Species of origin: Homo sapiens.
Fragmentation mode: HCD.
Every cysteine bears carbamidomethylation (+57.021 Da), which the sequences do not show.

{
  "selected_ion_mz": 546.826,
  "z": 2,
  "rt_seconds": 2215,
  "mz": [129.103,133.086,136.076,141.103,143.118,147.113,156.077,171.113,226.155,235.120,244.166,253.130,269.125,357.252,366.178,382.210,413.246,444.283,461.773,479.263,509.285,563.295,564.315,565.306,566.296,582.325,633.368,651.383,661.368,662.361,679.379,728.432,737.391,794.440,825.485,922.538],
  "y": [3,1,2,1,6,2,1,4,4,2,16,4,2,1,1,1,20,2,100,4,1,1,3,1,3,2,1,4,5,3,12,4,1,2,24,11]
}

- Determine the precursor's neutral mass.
  The m/z less the proton mass (1.00728), all multiplied by 2, is 1091.637 Da.

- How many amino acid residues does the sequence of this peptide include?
  Residue count: 11.

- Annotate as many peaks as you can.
  147.113 y1 +K, 244.166 y2 +P, 357.252 y3 +L, 444.283 y4 +S, 728.432 y7 +GNI, 825.485 y8 +P, 413.246 y8^2, 922.538 y9 +P, 461.773 y9^2, 171.113 b2 +VA, 129.103 y1-H2O, 226.155 y2-H2O, 143.118 a2, 269.125 internal-PGN, 366.178 internal-PPGN, 382.210 internal-PGNI, 479.263 internal-PPGNI, 566.296 internal-PPGNIS, 582.325 internal-PGNISL

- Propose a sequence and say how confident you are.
  VAPPGNISLPK
How sure: 0.99

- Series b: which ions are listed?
  b2.

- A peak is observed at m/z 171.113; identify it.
  m/z 171.113 = b2; the first 2 residues (VA), charge 1+.

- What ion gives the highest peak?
  Assignment for m/z 461.773: y9^2, i.e. the last 9 residues (PPGNISLPK), charge 2+.

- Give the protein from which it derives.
  Glutamyl-tRNA(Gln) amidotransferase subunit C, mitochondrial (GATC, O43716), residues 116 to 126.